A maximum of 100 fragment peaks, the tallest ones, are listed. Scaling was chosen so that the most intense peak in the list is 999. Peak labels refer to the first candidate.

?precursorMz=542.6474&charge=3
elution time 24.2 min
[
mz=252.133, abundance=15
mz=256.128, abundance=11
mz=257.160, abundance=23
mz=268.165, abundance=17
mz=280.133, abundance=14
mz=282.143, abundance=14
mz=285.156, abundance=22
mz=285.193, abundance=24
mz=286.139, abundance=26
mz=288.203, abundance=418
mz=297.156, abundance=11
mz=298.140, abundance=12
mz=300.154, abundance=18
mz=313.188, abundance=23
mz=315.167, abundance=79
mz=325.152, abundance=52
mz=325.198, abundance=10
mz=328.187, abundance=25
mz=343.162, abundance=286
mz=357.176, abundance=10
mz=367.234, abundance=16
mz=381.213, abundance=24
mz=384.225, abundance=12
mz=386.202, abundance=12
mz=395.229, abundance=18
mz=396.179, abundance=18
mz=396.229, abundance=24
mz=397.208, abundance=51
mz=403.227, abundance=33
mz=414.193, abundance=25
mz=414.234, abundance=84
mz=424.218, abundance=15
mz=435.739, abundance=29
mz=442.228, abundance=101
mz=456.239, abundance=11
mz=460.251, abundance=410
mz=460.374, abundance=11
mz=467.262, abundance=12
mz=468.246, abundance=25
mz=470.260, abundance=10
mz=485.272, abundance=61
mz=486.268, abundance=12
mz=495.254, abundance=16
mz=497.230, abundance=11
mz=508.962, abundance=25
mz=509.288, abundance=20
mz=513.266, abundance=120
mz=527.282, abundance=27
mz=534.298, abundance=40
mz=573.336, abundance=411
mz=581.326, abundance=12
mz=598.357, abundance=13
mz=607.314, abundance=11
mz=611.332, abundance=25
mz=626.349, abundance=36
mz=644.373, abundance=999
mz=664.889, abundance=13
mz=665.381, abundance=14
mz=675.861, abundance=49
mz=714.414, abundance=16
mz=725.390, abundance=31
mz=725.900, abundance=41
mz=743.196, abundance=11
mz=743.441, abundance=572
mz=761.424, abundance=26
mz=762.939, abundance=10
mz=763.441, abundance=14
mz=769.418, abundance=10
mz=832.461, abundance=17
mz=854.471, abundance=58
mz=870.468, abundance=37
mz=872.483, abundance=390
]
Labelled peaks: no ion series assigned
Matches: no confident match
Neutral mass: 1624.920 Da

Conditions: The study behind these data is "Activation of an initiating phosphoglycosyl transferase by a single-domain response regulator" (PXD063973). This sample is of Myxococcus xanthus DK 1622 origin. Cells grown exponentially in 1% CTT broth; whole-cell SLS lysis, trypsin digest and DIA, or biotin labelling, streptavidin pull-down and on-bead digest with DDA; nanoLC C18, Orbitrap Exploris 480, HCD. The proteins were cleaved with trypsin. Spectra from Orbitrap Exploris 480, fragmentation method HCD.